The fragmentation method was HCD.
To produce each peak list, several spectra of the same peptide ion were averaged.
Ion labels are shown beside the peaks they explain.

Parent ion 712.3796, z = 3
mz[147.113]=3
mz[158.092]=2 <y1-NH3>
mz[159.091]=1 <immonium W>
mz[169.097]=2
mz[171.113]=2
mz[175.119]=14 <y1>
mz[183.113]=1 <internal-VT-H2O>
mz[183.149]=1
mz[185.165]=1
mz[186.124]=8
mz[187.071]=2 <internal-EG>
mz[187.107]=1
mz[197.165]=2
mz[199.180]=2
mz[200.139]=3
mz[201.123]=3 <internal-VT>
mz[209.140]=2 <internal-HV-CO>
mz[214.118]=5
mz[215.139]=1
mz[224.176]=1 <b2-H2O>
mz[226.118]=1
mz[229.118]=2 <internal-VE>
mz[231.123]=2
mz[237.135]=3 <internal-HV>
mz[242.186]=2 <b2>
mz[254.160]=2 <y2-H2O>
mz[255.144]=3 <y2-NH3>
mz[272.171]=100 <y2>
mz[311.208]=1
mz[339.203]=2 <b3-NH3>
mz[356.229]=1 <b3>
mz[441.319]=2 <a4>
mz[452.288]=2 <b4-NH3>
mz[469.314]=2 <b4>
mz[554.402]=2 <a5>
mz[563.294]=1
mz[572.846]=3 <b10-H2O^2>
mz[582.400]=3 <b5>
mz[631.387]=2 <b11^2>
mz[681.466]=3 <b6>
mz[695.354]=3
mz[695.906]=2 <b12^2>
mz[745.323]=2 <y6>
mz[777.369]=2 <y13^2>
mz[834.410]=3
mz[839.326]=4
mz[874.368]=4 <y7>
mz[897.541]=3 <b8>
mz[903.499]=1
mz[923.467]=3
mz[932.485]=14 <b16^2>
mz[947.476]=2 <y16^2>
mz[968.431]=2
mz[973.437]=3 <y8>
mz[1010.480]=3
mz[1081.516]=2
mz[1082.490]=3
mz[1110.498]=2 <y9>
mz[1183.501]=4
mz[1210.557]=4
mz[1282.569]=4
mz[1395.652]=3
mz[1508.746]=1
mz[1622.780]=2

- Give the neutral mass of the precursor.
  The neutral mass is 2134.117 Da, from (m/z − 1.00728) × 3.

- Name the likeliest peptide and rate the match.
  KLNLLVTDKHVEGWDDPR (99%)

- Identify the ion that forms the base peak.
  Assignment for m/z 272.171: y2, i.e. the last 2 residues (PR), charge 1+.

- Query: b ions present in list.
  b2, b3, b4, b5, b6, b8, b11, b12 and b16.

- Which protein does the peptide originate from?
  Glutamine--tRNA ligase (glnS, P00962), residues 273 to 290.

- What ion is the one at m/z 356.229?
  Peak at m/z 356.229, assigned b3: the first 3 residues (KLN), charge 1+.